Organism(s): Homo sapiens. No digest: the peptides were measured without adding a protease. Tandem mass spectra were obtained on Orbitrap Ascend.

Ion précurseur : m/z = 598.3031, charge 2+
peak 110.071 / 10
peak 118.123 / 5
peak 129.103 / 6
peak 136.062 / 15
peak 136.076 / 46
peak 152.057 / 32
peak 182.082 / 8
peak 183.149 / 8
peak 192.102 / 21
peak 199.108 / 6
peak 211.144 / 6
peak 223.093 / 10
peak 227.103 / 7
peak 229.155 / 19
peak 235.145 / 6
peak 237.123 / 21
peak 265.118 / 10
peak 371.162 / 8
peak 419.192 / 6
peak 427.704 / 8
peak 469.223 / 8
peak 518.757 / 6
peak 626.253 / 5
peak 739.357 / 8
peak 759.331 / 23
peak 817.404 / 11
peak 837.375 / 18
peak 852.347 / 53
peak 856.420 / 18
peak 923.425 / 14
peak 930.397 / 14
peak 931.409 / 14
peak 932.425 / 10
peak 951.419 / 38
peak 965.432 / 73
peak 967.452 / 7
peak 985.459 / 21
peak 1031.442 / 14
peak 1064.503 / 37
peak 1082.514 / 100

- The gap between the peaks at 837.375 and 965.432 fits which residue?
  A difference of 128.057 is observed; it matches glutamine (Q), residue mass 128.059.

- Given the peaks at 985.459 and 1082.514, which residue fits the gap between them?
  The gap is 97.055, which matches proline (P), residue mass 97.053.

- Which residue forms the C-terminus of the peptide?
  The residue is leucine or isoleucine (L/I).

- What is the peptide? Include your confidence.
  LPEDSGTHQVL (0.99)

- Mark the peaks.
  110.07: immonium H | 183.15: a2 | 199.11: int. PE-CO | 211.14: b2 | 227.10: int. PE | 419.19: b8²⁺ | 837.38: b8 | 856.42: y8 | 965.43: b9 | 967.45: y9-H2O | 985.46: y9 | 1064.50: b10 | 1082.51: y10